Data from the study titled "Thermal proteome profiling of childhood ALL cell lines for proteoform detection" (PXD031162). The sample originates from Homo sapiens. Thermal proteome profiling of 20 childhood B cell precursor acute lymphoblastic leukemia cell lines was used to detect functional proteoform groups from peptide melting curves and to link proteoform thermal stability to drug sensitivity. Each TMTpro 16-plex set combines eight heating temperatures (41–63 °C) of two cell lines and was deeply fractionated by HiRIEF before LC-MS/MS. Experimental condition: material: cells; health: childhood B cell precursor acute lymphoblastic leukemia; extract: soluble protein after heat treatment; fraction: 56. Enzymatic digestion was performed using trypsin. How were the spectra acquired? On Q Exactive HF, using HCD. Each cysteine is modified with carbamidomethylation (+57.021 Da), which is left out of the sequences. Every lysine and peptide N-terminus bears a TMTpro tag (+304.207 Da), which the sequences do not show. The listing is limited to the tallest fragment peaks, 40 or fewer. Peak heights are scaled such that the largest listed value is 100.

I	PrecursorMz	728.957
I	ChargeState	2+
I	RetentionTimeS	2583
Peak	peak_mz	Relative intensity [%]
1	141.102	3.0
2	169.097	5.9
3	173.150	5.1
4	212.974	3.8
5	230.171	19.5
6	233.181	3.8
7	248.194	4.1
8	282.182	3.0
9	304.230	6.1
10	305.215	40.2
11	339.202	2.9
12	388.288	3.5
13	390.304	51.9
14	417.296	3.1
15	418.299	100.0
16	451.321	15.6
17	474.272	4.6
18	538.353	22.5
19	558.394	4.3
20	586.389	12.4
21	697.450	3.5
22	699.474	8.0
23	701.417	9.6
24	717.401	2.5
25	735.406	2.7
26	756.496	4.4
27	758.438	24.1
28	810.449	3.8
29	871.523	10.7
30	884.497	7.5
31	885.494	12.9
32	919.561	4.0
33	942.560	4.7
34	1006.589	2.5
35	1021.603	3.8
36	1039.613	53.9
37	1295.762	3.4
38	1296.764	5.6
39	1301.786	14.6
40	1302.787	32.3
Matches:
1. LPALGYSK | confident, 99%
Modified residues: only the fixed ones | Chemical formula: C56[13C]14H115N11[15N]4O17 | Cleavages seen: 7 of 7 | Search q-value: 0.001 | Protein: Tyrosine--tRNA ligase, cytoplasmic (YARS1, P54577) | Protein positions: 199-206 | Organism: Homo sapiens | Measured neutral mass: 1455.899 Da | Stretches of unproven order: none
What each peak is: 141.102 = PA-CO internal | 169.097 = PA internal | 282.182 = PAL internal | 305.215 = intact tag | 339.202 = PALG internal | 390.304 = a1 | 418.299 = b1 | 451.321 = y1 | 538.353 = y2 | 558.394 = a3 | 586.389 = b3 | 699.474 = b4 | 701.417 = y3 | 756.496 = b5 | 758.438 = y4 | 871.523 = y5 | 919.561 = b6 | 942.560 = y6 | 1006.589 = b7 | 1021.603 = y7-H2O | 1039.613 = y7